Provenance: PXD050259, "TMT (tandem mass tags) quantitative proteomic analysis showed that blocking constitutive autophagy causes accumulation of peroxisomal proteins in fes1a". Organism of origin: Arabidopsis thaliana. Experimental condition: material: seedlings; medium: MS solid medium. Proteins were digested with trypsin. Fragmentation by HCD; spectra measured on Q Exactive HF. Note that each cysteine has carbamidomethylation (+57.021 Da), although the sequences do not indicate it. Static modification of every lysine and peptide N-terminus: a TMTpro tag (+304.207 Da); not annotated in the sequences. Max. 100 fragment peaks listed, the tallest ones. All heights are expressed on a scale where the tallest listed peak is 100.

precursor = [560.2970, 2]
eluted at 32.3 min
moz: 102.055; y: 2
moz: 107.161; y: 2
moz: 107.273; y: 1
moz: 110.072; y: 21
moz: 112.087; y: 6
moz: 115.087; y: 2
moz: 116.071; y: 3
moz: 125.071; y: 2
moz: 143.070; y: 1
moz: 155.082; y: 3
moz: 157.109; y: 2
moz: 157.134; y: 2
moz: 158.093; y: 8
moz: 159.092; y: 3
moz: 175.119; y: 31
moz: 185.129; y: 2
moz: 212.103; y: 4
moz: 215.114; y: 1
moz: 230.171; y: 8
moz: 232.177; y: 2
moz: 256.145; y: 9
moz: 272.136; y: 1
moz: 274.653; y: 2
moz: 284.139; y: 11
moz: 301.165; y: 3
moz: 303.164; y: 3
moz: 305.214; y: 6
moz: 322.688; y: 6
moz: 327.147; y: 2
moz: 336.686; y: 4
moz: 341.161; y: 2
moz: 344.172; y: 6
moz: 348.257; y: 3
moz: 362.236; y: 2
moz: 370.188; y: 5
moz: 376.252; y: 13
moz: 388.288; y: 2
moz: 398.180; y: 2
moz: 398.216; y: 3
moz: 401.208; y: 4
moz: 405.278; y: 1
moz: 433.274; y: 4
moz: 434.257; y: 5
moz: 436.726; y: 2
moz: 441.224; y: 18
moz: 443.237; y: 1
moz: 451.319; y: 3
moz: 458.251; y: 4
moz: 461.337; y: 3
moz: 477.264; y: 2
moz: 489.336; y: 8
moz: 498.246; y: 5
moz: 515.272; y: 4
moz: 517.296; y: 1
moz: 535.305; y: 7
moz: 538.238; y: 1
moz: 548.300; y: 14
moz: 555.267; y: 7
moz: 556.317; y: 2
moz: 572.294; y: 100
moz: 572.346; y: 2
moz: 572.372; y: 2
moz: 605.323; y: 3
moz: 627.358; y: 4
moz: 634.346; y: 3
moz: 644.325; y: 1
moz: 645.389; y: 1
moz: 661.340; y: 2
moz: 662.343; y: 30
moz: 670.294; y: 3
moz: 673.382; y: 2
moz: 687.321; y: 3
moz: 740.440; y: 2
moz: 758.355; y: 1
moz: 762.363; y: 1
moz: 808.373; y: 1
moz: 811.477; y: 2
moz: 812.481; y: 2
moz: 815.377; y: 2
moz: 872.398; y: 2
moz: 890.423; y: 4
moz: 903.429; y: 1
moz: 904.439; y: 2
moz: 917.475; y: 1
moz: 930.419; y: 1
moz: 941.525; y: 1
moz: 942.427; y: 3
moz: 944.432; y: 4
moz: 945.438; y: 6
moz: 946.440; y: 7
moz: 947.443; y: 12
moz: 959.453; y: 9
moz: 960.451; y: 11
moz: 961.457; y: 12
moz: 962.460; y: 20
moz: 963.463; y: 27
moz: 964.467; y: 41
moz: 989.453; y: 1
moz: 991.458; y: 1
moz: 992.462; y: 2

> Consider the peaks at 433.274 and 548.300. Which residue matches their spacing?
Subtraction gives 115.026, which matches the residue mass of aspartate (D) (115.027).

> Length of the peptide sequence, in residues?
A total of 8 residues.

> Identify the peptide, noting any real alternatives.
GADGGPWR
Match probability: 0.99

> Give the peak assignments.
y5 (572.294) | y1 (175.119) | b5 (662.343) | y3-NH3 (441.224) | b3 (548.300) | y1-NH3 (158.093) | y5-NH3 (555.267) | imm. R-NH3 (112.087) | y2-NH3 (344.172) | whole tag (305.214) | y4-NH3 (498.246) | b2 (433.274) | internal GGP (212.103) | y4 (515.272) | y3 (458.251) | b4 (605.323) | imm. W (159.092) | y6-NH3 (670.294) | y6 (687.321) | a5 (634.346) | b1 (362.236) | internal GPW (341.161) | y1-H2O (157.109) | internal GGPW (398.180) | a2 (405.278) | y7 (758.355)

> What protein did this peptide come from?
Glutamate--cysteine ligase, chloroplastic (GSH1, P46309), residues 396 to 403 (shared; other genes: 3).